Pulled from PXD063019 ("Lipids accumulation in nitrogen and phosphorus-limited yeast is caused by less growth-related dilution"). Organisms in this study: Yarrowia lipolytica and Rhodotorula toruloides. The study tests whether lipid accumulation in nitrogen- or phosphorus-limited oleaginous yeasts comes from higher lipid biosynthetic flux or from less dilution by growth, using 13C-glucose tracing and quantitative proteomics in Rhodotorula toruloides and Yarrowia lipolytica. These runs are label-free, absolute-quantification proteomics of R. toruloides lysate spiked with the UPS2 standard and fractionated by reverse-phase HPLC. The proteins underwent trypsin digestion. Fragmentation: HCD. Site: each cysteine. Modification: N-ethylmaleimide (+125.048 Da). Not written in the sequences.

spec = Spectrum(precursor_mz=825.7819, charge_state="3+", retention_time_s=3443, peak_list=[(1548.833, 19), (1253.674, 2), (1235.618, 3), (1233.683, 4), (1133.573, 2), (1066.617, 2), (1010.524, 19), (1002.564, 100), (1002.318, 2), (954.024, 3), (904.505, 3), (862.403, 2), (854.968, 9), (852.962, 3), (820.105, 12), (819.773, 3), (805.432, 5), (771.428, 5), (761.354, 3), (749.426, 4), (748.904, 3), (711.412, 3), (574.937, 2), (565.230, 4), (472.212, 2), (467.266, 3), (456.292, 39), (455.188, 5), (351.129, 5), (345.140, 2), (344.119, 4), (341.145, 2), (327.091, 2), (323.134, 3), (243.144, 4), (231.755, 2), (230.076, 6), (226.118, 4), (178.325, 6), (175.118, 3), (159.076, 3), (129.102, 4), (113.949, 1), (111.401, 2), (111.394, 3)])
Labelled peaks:
| m/z | ion |
|---|---|
| 175.118 | y1+ |
| 456.292 | y4+ |
| 771.428 | y7+ |
| 1253.674 | y11+ |
| 748.904 | y14++ |
| 805.432 | y15++ |
| 854.968 | y16++ |
| 904.505 | y17++ |
| 954.024 | y18++ |
| 1002.564 | y19++ |
| 1066.617 | y20++ |
| 711.412 | y20+++ |
| 749.426 | y21+++ |
| 230.076 | b2+ |
| 344.119 | b3+ |
| 472.212 | b4+ |
| 852.962 | b16++ |
| 1010.524 | b19++ |
| 327.091 | b3-NH3+ |
| 455.188 | b4-NH3+ |
| 819.773 | precursor-H2O+++ |
| 820.105 | precursor-NH3+++ |
| 243.144 | internal NK |
ID: NDNKPVVVIAATNRPDSLDPALR (high)
Modified residues: none
Calculated monoisotopic mass: 2474.3241 Da
Mass error: -0.1 ppm
Neutral mass: 2474.324 Da